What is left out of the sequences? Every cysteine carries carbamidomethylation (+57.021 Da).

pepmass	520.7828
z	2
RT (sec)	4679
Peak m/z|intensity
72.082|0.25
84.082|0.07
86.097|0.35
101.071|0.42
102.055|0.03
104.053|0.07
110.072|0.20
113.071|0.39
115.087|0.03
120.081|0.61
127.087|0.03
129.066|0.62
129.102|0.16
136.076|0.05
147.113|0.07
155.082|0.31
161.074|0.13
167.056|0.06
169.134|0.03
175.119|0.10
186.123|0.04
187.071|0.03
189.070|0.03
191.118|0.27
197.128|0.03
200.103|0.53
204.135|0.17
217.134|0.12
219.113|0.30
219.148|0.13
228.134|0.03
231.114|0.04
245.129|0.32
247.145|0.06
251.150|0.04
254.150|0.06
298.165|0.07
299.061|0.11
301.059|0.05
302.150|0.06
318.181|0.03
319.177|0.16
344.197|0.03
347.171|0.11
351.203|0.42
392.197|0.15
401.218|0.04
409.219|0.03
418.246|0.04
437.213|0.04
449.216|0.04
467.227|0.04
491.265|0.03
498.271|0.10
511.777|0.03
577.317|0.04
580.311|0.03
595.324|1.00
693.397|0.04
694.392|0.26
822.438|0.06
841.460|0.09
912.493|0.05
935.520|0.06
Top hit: GAAFVPFFGK
Chance of being right: 99%
Alternatives: none close
Mods: none; Formula: C53H73N11O11; Error: +1.9 ppm; Matched intensity: 72%; Bonds covered: 8 of 9; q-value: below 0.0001; Protein match: Bacterial lipid A biosynthesis acyltransferase (MXAN_7159, Q1CWF1); Location: 242-251; Species: Myxococcus xanthus; Precursor neutral mass: 1039.551 Da
Annotation: 147.113 [y1], 204.135 [y2], 351.203 [y3], 498.271 [y4], 595.324 [y5], 298.165 [y5++], 694.392 [y6], 841.460 [y7], 912.493 [y8], 129.066 [b2], 200.103 [b3], 347.171 [b4], 129.102 [y1-H2O], 186.123 [y2-H2O], 101.071 [a2], 319.177 [a4], 511.777 [p-H2O++], 169.134 [int. VP-CO], 191.118 [int. AF-CO], 197.128 [int. VP], 217.134 [int. PF-CO], 219.113 [int. AF], 219.148 [int. FV-CO], 245.129 [int. PF], 247.145 [int. FV], 318.181 [int. AFV], 344.197 [int. FVP], 392.197 [int. PFF], 449.216 [int. PFFG], 491.265 [int. FVPF], 72.082 [V immonium], 84.082 [K-NH3 immonium], 120.081 [F immonium]
Looks chimeric with: GMGELHLEIYIER/3 at m/z 520.60, with 175.119 [y1], 189.070 [b2], 580.311 [y4], 693.397 [y5], 822.438 [y6], 935.520 [y7]

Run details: The sample comes from Myxococcus xanthus DK 1622. Sample details: strain: DK1622 derivative. Protein digestion was performed with trypsin. Data acquired on Q Exactive.